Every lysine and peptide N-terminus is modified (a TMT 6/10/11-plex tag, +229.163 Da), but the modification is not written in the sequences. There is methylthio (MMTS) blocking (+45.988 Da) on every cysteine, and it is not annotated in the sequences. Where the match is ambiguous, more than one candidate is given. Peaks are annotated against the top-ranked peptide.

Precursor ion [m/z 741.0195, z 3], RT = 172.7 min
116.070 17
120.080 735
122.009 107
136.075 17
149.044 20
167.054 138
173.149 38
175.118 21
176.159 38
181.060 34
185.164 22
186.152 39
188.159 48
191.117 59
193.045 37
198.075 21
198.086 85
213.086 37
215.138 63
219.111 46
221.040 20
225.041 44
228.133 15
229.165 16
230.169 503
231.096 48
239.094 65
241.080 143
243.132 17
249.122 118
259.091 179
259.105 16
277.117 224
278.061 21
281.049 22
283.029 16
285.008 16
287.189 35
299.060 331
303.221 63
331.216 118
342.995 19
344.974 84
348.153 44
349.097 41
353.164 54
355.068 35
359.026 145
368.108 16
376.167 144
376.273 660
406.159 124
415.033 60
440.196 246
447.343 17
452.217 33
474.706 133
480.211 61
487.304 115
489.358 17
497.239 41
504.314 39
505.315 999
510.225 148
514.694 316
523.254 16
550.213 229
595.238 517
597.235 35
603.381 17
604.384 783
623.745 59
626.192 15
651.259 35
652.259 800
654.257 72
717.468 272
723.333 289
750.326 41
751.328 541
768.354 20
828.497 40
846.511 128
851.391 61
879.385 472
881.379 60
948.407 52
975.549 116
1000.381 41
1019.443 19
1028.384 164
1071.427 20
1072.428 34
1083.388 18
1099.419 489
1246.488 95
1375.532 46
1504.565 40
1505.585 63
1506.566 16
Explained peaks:
- 376.273: y1
- 505.315: y2
- 604.384: y3
- 717.468: y4
- 846.511: y5
- 975.549: y6
- 331.216: b1
- 480.211: b2
- 595.238: b3
- 652.259: b4
- 751.328: b5
- 879.385: b6
- 1028.384: b7
- 1099.419: b8
- 1246.488: b9
- 1375.532: b10
- 1504.565: b11
- 487.304: y2-H2O
- 828.497: y5-H2O
- 303.221: a1
- 452.217: a2
- 723.333: a5
- 851.391: a6
- 1000.381: a7
- 1071.427: a8
- 191.117: AF-CO internal
- 193.045: CA-CO internal
- 215.138: EL-CO internal
- 219.111: AF internal
- 221.040: CA internal
- 228.133: VQ internal
- 231.096: EE-CO internal
- 241.080: EE-H2O internal
- 243.132: EL internal
- 249.122: FE-CO internal
- 259.091: EE internal
- 259.105: FE-H2O internal
- 277.117: FE internal
- 278.061: QC internal
- 348.153: AFE internal
- 349.097: QCA internal
- 368.108: CAF internal
- 406.159: FEE internal
- 120.080: imm F
- 230.169: tag ion
Interpretation: TCDGVQCAFEELVEK - fairly confident
PTMs: only the fixed ones | Precursor mass error: +1.2 ppm | Explained intensity: 73% | Cleavages seen: 14 of 14 | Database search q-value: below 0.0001 | Order not shown by the fragments: none

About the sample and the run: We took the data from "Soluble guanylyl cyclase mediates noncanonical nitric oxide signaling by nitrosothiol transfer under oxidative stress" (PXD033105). Species in the dataset: Mus musculus and Rattus norvegicus. Proteolysis was carried out with trypsin. Spectrometer: Q Exactive HF.